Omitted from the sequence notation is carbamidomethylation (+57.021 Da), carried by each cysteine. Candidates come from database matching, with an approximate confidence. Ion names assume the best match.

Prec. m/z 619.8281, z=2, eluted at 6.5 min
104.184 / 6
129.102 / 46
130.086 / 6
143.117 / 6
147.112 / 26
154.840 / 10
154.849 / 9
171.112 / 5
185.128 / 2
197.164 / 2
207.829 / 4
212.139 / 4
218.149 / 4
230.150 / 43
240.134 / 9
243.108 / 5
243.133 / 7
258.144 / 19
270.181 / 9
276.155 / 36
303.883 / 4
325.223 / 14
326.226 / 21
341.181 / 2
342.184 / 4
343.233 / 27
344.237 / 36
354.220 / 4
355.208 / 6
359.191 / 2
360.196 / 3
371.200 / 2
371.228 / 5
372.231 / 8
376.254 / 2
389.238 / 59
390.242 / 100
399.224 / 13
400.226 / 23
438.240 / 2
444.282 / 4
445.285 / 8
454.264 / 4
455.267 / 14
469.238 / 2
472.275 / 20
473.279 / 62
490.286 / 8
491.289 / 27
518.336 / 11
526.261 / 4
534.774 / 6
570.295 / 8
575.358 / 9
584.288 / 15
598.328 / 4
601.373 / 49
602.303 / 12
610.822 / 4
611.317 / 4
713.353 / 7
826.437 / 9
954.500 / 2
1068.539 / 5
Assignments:
- 147.112: y1
- 218.149: y2
- 355.208: y3
- 598.328: y5
- 713.353: y6
- 826.437: y7
- 954.500: y8
- 1068.539: y9
- 534.774: y9++
- 570.295: y10++
- 171.112: b2
- 129.102: y1-H2O
- 130.086: y1-NH3
- 469.238: y8-NH3++
- 526.261: y9-NH3++
- 143.117: a2
- 610.822: precursor-H2O++
- 611.317: precursor-NH3++
Proposed sequence: VANQLDKDHAK
Assignment confidence: 0.90
Competing matches: n/a
Elemental formula: C52H87N17O18
Calculated mass: 1237.6415 Da
Mass error: +0.1 ppm
Cleavages seen: 9 of 10
Species: Homo sapiens
Residues the ladder does not order: K7-D8

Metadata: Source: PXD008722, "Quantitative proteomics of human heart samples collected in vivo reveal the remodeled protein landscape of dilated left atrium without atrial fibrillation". Derived from Homo sapiens. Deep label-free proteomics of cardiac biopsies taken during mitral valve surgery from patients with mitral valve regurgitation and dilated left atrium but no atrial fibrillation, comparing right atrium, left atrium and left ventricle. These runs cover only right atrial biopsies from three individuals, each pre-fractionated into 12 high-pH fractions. Sample details: material: right atrium biopsy; clinical group: mitral valve regurgitation; fraction: 12. For digestion, trypsin was used. For these measurements the instrument was Q Exactive and fragmentation was done by HCD.